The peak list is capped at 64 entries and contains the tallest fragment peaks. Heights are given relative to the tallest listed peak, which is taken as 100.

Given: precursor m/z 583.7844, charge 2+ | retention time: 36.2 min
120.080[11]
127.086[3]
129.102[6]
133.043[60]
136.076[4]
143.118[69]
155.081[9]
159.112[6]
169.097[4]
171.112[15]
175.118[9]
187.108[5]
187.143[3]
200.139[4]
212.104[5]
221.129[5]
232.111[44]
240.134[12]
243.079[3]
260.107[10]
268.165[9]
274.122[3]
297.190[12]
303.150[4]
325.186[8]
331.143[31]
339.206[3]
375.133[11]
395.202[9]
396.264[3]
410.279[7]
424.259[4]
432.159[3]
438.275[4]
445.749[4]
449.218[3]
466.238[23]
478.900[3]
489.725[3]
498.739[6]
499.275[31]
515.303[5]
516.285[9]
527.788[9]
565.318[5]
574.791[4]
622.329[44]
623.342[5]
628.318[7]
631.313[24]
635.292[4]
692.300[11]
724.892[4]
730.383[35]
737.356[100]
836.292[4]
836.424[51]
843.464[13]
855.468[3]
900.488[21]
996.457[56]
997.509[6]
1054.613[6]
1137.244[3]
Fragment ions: 175.118 [y(1)]; 395.202 [y(3)]; 466.238 [y(4)]; 622.329 [y(6)]; 737.356 [y(7)]; 836.424 [y(8)]; 996.457 [y(9)]; 498.739 [y(9)(2+)]; 171.112 [b(2)]; 331.143 [b(3)]; 449.218 [y(4)-NH3]; 489.725 [y(9)-H2O(2+)]; 143.118 [a(2)]; 303.150 [a(3)]; 232.111 [internal C(+57.02)V-CO]; 260.107 [internal C(+57.02)V]; 274.122 [internal IC(+57.02)]; 375.133 [internal C(+57.02)VD]; 133.043 [immonium C(cam)]; 136.076 [immonium Y]
Shortlist:
1) GIC(+57.02)VDGVAGYR	0.99
Modifications: carbamidomethylation on C3
Molecular formula: C49H79N15O16S
Explained intensity: 62%
Bonds covered: 7 of 10
Protein match: Sushi, von Willebrand factor type A, EGF and pentraxin domain-containing protein 1 (SVEP1, Q4LDE5)
Protein positions: 1282-1292
Protein's organism: Homo sapiens
Order taken from the database: G1-I2, G6-V7, G9-Y10

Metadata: Source organism: Homo sapiens. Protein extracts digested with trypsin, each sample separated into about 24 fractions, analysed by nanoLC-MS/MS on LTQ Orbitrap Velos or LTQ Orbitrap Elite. Protease for the digest: trypsin. Method used for fragmentation: HCD.